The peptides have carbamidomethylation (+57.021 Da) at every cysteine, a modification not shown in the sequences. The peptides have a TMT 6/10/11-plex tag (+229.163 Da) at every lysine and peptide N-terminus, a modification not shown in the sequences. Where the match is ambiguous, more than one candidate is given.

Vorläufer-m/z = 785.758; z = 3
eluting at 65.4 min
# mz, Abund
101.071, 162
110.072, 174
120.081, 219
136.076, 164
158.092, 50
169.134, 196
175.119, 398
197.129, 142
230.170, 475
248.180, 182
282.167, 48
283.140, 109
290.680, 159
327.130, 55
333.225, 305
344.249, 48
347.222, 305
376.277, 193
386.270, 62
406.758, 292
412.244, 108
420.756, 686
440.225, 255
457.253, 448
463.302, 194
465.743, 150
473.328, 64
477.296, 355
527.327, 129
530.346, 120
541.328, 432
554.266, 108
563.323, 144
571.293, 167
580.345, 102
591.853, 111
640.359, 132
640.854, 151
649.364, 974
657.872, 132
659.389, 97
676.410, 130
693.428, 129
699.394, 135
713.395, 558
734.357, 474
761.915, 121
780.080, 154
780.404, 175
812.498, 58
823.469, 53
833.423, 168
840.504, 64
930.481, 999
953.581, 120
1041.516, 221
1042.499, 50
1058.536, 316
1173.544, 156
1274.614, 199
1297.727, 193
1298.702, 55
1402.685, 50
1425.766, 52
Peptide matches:
- RGHLFLQTDQPVYNPGQR	0.99
Mods: only the fixed ones
Calculated mass: 2354.2447 Da
Share of listed intensity explained: 82%
Cleavages seen: 14 of 17
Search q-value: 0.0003
Fragment assignments: y8 = 930.481; b9²⁺ = 649.364; b5²⁺ = 420.756; b10²⁺ = 713.395; intact tag = 230.170; y6 = 734.357; y4 = 457.253; b7²⁺ = 541.328; y1 = 175.119; b6²⁺ = 477.296; y9 = 1058.536; b4²⁺ = 347.222; y4-NH3 = 440.225; y9-NH3 = 1041.516; Imm-F = 120.081; y11 = 1274.614; internal-PV-CO = 169.134; b9 = 1297.727; Imm-H = 110.072; y7 = 833.423; y5 = 571.293; Imm-Y = 136.076; Imm-Q = 101.071; b3²⁺ = 290.680; precursor-NH3³⁺ = 780.080; b9-NH3²⁺ = 640.854; y8²⁺ = 465.743; b3-NH3 = 563.323; internal-PV = 197.129; b9-H2O²⁺ = 640.359; b4-NH3 = 676.410; b4 = 693.428; b11²⁺ = 761.915; b6 = 953.581; b8²⁺ = 591.853; internal-PGQ = 283.140; y5-NH3 = 554.266; b5-NH3²⁺ = 412.244; b3 = 580.345; b5 = 840.504; b1 = 386.270; b5-NH3 = 823.469; b10 = 1425.766; y1-NH3 = 158.092; y12 = 1402.685; b3-NH3²⁺ = 282.167

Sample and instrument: Organism: Felis catus. Sample conditions: material: serum. enzyme=trypsin. Instrument: Q Exactive.